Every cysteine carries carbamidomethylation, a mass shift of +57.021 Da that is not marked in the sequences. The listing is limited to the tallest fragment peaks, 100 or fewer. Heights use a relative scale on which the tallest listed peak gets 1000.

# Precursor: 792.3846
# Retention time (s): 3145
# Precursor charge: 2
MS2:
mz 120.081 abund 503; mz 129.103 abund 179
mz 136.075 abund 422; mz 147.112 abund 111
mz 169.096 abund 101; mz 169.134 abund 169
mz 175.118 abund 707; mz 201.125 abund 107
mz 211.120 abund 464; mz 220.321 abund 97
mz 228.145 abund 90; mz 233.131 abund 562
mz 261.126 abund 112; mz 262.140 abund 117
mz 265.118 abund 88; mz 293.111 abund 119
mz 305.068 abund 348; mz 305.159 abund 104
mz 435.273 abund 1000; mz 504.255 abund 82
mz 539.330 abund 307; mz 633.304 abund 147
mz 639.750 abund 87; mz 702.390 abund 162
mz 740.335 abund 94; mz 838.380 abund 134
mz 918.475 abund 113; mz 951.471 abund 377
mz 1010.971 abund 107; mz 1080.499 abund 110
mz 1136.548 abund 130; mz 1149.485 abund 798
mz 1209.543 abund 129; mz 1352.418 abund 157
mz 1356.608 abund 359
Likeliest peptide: ARFEELCQDLFR, high
Mods: only the fixed ones
Chemical formula: C69H106N20O21S
Monoisotopic mass: 1582.7562 Da
Precursor error: -1.0 ppm
Share of listed intensity explained: 58%
Cleavages seen: 7 of 11
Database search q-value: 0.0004
Source protein: Heat shock protein 70 (SMACR_08900, A0A8S8ZGZ7)
Neutral mass: 1582.755 Da
Marked peaks:
y3 435.273
b9 1149.485
y1 175.118
immonium F 120.081
b2-NH3 211.120
y7 951.471
y10 1356.608
b5 633.304
y6 838.380
y9 1209.543
y8 1080.499
y2-NH3 305.159
b2 228.145
b4 504.255

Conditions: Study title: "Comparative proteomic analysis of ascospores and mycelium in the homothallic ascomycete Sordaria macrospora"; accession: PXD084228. Derived from Sordaria macrospora. Sample conditions: genotype: wild type; medium: SWG medium. Proteins were cut into peptides with trypsin. Acquisition details: instrument Q Exactive HF, fragmentation HCD.